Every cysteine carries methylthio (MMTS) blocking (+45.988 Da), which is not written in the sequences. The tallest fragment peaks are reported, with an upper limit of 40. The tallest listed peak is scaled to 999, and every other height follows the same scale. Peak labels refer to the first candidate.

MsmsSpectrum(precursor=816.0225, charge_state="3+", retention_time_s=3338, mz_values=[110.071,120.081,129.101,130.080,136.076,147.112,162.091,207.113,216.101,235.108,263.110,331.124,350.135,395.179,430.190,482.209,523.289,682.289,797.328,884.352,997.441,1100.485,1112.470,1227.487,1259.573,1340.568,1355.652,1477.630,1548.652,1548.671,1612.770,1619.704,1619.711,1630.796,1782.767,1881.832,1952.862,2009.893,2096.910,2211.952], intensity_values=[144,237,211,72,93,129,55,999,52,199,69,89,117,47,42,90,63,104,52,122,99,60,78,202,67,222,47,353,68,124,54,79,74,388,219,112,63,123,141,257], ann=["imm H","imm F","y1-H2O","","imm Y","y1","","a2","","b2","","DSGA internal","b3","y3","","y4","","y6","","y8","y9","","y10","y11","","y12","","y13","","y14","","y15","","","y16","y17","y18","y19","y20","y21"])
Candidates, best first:
1. SFDSGAVYAAHLDN(deam)ISDAESCVK (98%)
Precursor error: -0.3 ppm | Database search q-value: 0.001 | Source protein: Kunitz-type protease inhibitor 2 (mig-6, A0AAD8CG40) | Protein positions: 52-74 | Order not shown by the fragments: S1-F2, S16-D17, A18-E19, C21-V22

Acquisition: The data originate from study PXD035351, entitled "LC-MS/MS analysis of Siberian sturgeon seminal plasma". Sample: Acipenser baerii. Sample conditions: material: seminal plasma; treatment: LH-RH injection. Peptides were generated by digestion with trypsin. MS/MS acquired on Orbitrap Exploris 480.